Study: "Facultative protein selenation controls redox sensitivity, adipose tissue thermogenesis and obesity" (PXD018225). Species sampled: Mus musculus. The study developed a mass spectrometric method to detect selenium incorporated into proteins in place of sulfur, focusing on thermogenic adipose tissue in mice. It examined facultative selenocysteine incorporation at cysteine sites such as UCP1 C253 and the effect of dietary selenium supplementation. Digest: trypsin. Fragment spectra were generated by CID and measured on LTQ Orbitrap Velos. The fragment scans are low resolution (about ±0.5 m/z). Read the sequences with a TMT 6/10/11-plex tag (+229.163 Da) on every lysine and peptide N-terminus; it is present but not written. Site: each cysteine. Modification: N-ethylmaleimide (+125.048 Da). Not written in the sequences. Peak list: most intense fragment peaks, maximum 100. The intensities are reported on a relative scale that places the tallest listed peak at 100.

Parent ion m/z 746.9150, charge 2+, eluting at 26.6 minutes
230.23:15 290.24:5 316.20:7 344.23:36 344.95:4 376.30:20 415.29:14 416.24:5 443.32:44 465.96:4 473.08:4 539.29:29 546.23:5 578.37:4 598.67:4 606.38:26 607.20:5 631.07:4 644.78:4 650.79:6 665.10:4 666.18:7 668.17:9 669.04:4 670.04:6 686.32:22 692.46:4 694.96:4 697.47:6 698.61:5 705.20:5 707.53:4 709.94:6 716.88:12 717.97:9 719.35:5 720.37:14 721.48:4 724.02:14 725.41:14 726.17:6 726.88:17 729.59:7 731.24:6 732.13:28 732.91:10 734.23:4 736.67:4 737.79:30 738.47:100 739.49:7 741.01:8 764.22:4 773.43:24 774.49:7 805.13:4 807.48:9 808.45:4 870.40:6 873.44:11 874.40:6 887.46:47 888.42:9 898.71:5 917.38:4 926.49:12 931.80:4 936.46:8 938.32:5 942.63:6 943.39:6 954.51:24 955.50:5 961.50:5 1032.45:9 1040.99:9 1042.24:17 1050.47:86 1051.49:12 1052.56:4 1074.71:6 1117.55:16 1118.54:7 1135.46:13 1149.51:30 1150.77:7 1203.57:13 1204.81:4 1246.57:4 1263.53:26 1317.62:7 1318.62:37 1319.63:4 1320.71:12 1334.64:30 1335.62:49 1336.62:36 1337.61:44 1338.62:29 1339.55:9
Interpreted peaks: 316.20 is a(1) | 344.23 is b(1) | 376.30 is y(1) | 415.29 is a(2) | 443.32 is b(2) | 539.29 is y(2) | 578.37 is a(3) | 606.38 is b(3) | 607.20 is b(3) isotope | 686.32 is y(3) | 720.37 is b(4) | 721.48 is b(4) isotope | 737.79 is precursor-H2O++ | 773.43 is y(4) | 774.49 is y(4) isotope | 807.48 is b(5) | 808.45 is b(5) isotope | 870.40 is y(5)-NH3 | 887.46 is y(5) | 888.42 is y(5) isotope | 926.49 is a(6) | 936.46 is b(6)-H2O | 954.51 is b(6) | 955.50 is b(6) isotope | 1032.45 is y(6)-H2O | 1050.47 is y(6) | 1051.49 is y(6) isotope | 1117.55 is b(7) | 1118.54 is b(7) isotope | 1149.51 is y(7)
Best match: NVYNSFYK (99%)
Modified residues: only the fixed ones; Monoisotopic mass: 1491.8128 Da; Mass error: +1.8 ppm; Cleavages seen: 7 of 7; Precursor neutral mass: 1491.815 Da; Residues the ladder does not order: none